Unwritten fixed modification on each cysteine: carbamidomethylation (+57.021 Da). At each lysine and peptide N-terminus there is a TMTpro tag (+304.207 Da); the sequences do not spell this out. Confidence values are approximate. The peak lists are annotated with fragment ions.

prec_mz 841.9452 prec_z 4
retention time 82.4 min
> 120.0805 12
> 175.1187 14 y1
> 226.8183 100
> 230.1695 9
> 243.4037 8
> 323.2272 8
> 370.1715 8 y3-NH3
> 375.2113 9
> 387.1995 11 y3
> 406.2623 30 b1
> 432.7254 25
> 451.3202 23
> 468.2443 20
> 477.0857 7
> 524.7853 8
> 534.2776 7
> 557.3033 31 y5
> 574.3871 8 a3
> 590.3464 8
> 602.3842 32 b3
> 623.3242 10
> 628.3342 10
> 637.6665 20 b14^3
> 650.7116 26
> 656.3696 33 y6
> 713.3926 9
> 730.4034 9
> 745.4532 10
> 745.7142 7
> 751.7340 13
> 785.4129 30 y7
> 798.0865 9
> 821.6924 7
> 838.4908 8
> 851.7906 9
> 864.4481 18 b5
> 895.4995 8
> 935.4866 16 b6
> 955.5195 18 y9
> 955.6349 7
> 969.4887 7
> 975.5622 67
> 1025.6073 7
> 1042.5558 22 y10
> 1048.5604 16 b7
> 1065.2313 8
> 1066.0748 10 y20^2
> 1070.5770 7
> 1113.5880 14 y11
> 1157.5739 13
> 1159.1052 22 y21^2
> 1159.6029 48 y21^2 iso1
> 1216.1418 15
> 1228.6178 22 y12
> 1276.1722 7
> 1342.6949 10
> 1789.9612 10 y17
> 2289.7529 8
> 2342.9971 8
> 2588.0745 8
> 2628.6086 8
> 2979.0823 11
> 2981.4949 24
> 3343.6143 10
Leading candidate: TPVM(+15.99)DALWANRPHTLIDASGLEVGLPDR, 99%
Mods: oxidation on M4; Elemental formula: C142[13C]7H239N39[15N]2O45S; Calculated monoisotopic mass: 3363.7570 Da; Precursor mass error: -1.6 ppm; Backbone bonds with an ion: 17 of 27; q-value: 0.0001; Stretches of unproven order: P2-V3, M4-D5, A9-R11, P12-T14, G20-L21, G24-L25, P26-D27

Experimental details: Digest: trypsin. Spectrometer: Orbitrap Fusion Lumos.